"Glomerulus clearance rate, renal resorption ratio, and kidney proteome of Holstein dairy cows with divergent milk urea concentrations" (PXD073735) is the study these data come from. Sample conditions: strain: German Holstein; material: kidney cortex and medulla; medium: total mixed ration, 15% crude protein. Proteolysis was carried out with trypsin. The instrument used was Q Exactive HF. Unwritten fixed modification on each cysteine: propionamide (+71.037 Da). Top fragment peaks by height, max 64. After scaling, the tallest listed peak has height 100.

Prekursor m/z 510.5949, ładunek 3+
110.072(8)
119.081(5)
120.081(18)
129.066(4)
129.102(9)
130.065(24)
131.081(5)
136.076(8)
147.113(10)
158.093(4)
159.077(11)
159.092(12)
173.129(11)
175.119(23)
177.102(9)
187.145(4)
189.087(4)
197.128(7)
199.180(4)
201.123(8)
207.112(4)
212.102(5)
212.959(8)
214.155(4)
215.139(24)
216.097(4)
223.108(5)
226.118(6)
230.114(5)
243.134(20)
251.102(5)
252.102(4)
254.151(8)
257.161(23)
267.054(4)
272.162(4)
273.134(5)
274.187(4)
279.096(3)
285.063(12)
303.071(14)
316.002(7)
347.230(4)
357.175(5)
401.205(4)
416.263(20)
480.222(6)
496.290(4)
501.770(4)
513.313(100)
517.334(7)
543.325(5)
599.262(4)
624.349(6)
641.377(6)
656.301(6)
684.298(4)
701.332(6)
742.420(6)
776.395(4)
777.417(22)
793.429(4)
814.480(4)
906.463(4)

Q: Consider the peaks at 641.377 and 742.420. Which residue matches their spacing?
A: Gap 101.043: threonine (T), residue mass 101.048.

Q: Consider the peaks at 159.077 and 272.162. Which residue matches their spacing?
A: The gap comes to 113.085. The residue that fits is leucine or isoleucine (L/I), residue mass 113.084.

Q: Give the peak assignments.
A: 513.31 [y5], 215.14 [int. LE-CO], 257.16 [y5^2], 175.12 [y1], 243.13 [int. LE], 416.26 [y4], 159.09 [imm. W], 173.13 [int. SL-CO], 159.08 [b2], 254.15 [b3-H2O], 201.12 [int. SL], 742.42 [y7], 624.35 [y6-NH3], 641.38 [y6], 226.12 [int. QP], 701.33 [b6], 230.11 [int. TQ], 212.10 [int. TQ-H2O], 357.18 [int. LEN], 131.08 [a2], 496.29 [y5-NH3], 129.07 [int. GA], 189.09 [int. ST], 684.30 [b6-NH3], 401.21 [b4], 272.16 [b3], 158.09 [y1-NH3]

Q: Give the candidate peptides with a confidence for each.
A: ASLENWSTQPGAIR
How sure: firm

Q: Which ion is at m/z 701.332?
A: What appears at m/z 701.332 is b6, namely the first 6 residues (ASLENW), charge 1+.